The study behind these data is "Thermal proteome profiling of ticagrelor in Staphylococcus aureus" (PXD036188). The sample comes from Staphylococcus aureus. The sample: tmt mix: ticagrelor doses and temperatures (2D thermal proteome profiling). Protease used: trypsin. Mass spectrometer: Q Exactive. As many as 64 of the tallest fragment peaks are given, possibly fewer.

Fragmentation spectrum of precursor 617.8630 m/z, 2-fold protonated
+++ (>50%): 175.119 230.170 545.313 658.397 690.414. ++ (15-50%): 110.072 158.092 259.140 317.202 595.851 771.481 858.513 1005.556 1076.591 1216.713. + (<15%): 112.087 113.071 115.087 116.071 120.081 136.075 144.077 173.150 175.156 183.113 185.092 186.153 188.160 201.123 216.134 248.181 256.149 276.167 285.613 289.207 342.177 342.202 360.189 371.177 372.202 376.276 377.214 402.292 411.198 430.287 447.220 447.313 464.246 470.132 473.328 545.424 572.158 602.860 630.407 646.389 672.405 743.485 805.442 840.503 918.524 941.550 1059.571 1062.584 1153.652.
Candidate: (tmt)-SLDILSTTR - 0.99
PTMs: a TMT 6/10/11-plex tag on the N-terminus | Chemical formula: C50[13C]4H96N13[15N]O18 | Explained intensity: 67% | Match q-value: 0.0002 | Precursor neutral mass: 1233.711 Da
Marked peaks: imm. R-NH3 (112.09), y1-NH3+ (158.09), y1+ (175.12), int. LS-H2O (183.11), int. LS (201.12), tag ion (230.17), y2-NH3+ (259.14), y2+ (276.17), a1+ (289.21), b1+ (317.20), int. LDI (342.20), y3-NH3+ (360.19), y3+ (377.21), a2+ (402.29), b2+ (430.29), y4-NH3+ (447.22), y4+ (464.25), b3+ (545.31), a4+ (630.41), b4+ (658.40), y6-H2O+ (672.41), y6+ (690.41), a5+ (743.49), b5+ (771.48), y7+ (805.44), b6-H2O+ (840.50), b6+ (858.51), y8+ (918.52), b7-H2O+ (941.55)